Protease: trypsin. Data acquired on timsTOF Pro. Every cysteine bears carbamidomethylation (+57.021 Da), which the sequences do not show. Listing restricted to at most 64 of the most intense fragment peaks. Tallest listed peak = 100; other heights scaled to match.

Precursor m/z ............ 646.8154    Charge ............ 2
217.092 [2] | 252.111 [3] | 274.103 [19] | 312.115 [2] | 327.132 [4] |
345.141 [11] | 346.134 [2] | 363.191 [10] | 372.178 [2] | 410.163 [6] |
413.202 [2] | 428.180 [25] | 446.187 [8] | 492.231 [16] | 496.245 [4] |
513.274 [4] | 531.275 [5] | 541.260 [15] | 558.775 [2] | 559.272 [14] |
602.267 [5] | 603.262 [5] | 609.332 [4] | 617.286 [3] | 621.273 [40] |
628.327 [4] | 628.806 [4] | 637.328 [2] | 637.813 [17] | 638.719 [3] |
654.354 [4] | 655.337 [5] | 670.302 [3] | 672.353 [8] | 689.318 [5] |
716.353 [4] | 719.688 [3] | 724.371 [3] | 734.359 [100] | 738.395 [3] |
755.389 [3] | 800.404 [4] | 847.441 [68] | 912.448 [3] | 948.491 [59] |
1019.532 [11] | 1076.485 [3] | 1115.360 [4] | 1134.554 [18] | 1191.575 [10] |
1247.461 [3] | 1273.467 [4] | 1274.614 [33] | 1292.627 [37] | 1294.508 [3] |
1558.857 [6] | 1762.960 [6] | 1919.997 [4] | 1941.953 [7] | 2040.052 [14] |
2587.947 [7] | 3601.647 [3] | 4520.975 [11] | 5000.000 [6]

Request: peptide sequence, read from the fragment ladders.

Since the precursor at m/z 646.8154 has charge 2+, its neutral mass is 1291.616 Da.

y ions in order from the C-terminus, measured from water plus a proton (19.018):
y 363.191: +344.173 = a stretch of undetermined residues
y 492.231: +129.040 = E
y 621.273: +129.042 = E
y 734.359: +113.086 = L/I
y 847.441: +113.082 = L/I
y 948.491: +101.050 = T
y 1019.532: +71.041 = A
y 1134.554: +115.022 = D
y 1191.575: +57.021 = G
What remains between the final y ion and the whole peptide (MH+)? 101.05 = T

b series, read from the N-terminus, beginning at a proton (1.007):
b 274.103: +273.096 = possibly C(+57.02) + L/I, or S + W
b 345.141: +71.038 = A
b 446.187: +101.046 = T
b 559.272: +113.085 = L/I
b 672.353: +113.081 = L/I

These steps get as far as TGDATLLEE<gap 344.173>, leaving the gaps open. I and L are not distinguished.

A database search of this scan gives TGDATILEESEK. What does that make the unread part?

- SEK: calculated 344.170, observed 344.173
Total: 1291.614 Da calculated, 1291.616 Da from the precursor.

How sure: high
Annotation: 734.359 y6, 847.441 y7, 948.491 y8, 621.273 y5, 1292.627 precursor, 428.180 b5-H2O, 274.103 b3, 1134.554 y10, 637.813 precursor-H2O++, 492.231 y4, 541.260 b6-H2O, 559.272 b6, 345.141 b4, 1019.532 y9, 1191.575 y11, 363.191 y3, 446.187 b5, 672.353 b7, 603.262 y5-H2O, 531.275 a6, 716.353 y6-H2O, 327.132 b4-H2O, 558.775 y10-H2O++, 372.178 LEE internal